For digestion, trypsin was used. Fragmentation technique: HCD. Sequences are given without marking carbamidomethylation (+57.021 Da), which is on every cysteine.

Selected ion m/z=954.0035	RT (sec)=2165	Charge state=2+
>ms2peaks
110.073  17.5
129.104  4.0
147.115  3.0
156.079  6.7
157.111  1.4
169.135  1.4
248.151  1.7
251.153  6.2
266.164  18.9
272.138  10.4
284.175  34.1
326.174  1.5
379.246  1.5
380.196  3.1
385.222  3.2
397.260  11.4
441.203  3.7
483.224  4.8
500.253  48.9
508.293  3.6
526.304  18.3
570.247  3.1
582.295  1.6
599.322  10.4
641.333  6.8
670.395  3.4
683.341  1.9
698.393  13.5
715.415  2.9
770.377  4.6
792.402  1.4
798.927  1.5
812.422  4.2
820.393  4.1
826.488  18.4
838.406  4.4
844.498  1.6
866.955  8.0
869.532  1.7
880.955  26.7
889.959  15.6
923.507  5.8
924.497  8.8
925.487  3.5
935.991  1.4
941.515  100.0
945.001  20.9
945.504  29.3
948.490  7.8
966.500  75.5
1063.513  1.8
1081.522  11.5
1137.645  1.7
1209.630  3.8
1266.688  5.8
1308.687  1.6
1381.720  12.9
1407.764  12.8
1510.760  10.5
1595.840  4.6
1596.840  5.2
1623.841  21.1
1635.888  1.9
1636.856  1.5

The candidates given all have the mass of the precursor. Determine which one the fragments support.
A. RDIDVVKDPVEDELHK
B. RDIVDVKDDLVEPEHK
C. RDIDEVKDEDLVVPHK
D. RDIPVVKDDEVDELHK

Answer: A

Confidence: 99%
Fragment assignments: 110.073 = H immonium, 129.104 = y1-H2O, 147.115 = y1, 251.153 = internal LH, 266.164 = y2-H2O, 272.138 = b2, 284.175 = y2, 326.174 = internal PVE, 380.196 = internal ELH, 385.222 = b3, 397.260 = y3, 441.203 = internal DPVE, 483.224 = b4-NH3, 500.253 = b4, 508.293 = y4-H2O, 526.304 = y4, 570.247 = internal PVEDE, 582.295 = b5-NH3, 599.322 = b5, 641.333 = y5, 670.395 = a6, 698.393 = b6, 770.377 = y6, 812.422 = b14++, 826.488 = b7, 866.955 = y15-H2O++, 880.955 = b15++, 923.507 = b8-H2O, 924.497 = b8-NH3, 941.515 = b8, 945.001 = parent-H2O++, 945.504 = parent-NH3++, 948.490 = y8-H2O, 966.500 = y8, 1063.513 = y9-H2O, 1081.522 = y9, 1137.645 = b10, 1209.630 = y10, 1266.688 = b11, 1308.687 = y11, 1381.720 = b12, 1407.764 = y12, 1510.760 = b13, 1595.840 = a14, 1596.840 = a14 isotope, 1623.841 = b14, 1635.888 = y14